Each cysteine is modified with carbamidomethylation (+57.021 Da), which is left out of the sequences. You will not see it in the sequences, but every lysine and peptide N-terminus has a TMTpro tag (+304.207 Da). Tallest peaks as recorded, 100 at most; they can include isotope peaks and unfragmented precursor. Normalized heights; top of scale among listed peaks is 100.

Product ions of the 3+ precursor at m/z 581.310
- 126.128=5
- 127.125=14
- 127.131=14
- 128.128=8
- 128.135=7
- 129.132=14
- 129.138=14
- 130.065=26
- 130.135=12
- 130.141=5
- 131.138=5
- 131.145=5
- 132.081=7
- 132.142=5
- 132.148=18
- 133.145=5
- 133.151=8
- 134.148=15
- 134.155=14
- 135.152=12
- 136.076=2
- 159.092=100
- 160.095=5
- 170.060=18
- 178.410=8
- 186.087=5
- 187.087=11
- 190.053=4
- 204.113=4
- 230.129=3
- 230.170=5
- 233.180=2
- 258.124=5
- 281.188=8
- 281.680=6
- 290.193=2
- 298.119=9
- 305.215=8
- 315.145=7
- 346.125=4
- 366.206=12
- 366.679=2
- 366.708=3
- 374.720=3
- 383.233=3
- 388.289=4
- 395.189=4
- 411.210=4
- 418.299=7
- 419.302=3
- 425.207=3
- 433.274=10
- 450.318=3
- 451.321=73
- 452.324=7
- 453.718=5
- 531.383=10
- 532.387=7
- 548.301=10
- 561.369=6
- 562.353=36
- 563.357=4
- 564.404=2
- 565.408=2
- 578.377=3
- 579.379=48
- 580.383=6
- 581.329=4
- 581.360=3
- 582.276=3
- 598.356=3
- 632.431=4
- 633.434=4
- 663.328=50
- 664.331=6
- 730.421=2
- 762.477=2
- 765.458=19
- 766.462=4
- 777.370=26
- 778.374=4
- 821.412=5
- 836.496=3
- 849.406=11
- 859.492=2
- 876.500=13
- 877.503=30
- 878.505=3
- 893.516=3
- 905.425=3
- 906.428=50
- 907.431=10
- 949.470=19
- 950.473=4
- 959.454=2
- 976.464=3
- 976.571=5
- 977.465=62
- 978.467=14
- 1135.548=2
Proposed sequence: QDDWGAWQK
Est. probability: 99%
Mods: only the fixed ones | From protein: Alpha-enolase (ENO1, P06733) | Precursor neutral mass: 1740.908 Da
Interpreted peaks: imm(W) 159.092; y1 451.321; b6 977.465; b3 663.328; b5 906.428; y2 579.379; y2-NH3 562.353; a6 949.470; y3 765.458; reporter ion 132.148; reporter ion 134.148; reporter ion 127.125; b6 M+1 978.467; reporter ion 127.131; reporter ion 134.155; reporter ion 129.138; reporter ion 129.132; reporter ion 130.135; reporter ion 135.152; b4 849.406; b1 433.274; b5 M+1 907.431; b2 548.301; intact tag 305.215; reporter ion 133.151; reporter ion 128.128; y1 M+1 452.324; reporter ion 128.135; int(WQ) 315.145; y2-NH3²⁺ 281.680; y2 M+1 580.383; b3 M+1 664.331; y2-H2O 561.369; imm(W) M+1 160.095; reporter ion 133.145; reporter ion 131.145; reporter ion 131.138; reporter ion 130.141; reporter ion 132.142; reporter ion 126.128; a4 821.412; int(AW) 258.124; y3 M+1 766.462; a6 M+1 950.473; y2-NH3 M+1 563.357; int(AW-CO) 230.129; y3²⁺ 383.233; y5 893.516; y3-NH3²⁺ 374.720; y4 836.496; y2²⁺ 290.193; b6-H2O 959.454

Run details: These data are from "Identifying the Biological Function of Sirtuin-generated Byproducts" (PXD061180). The sample derives from Homo sapiens. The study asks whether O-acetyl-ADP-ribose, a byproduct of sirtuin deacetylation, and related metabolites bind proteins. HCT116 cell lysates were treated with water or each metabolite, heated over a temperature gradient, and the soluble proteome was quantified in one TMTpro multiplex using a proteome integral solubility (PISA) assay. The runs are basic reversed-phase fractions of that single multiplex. Sample details: strain: HCT116; material: cell lysate; extract: soluble fraction after 48-58 °C heat gradient; multiplexed treatments: water control, O-acetyl-ADP-ribose, ADP-ribose, nicotinamide, NAD, AMP (1 mM each). The proteins had been digested by trypsin. Acquired on Orbitrap Fusion Lumos with HCD.